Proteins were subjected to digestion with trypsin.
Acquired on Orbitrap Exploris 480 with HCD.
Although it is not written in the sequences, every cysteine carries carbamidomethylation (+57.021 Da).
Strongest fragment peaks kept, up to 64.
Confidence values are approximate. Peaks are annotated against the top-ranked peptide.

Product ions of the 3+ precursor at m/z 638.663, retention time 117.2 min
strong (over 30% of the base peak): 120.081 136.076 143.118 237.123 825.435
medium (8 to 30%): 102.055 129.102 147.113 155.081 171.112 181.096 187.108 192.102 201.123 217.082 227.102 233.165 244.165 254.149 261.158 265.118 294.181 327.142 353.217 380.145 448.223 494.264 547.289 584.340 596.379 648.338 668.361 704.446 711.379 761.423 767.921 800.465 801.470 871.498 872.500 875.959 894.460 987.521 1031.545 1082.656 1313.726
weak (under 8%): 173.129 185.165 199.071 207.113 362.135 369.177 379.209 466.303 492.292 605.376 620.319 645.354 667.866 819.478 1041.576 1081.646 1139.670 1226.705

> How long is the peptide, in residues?
A total of 16 residues.

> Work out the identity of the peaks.
* 379.209 = y3
* 492.292 = y4
* 605.376 = y5
* 704.446 = y6
* 819.478 = y7
* 1031.545 = y9
* 667.866 = y11 2+
* 711.379 = y12 2+
* 767.921 = y13 2+
* 825.435 = y14 2+
* 875.959 = y15 2+
* 265.118 = b2
* 380.145 = b3
* 362.135 = b3-H2O
* 237.123 = a2
* 173.129 = int. LS-CO
* 199.071 = int. TD-H2O
* 201.123 = int. LS
* 217.082 = int. TD
* 120.081 = immonium F
* 136.076 = immonium Y

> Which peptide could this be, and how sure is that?
- YTDLSFRPDDVLLFGR: 99%
Probable second peptide in the scan: FLPGVVISDPELTVGM[+15.9949]PK, charge 3, m/z 639.01; its peaks: y1 147.113, y2 244.165, b2 261.158, y4 448.223, y5 547.289, y6 648.338, y7 761.423, y9 987.521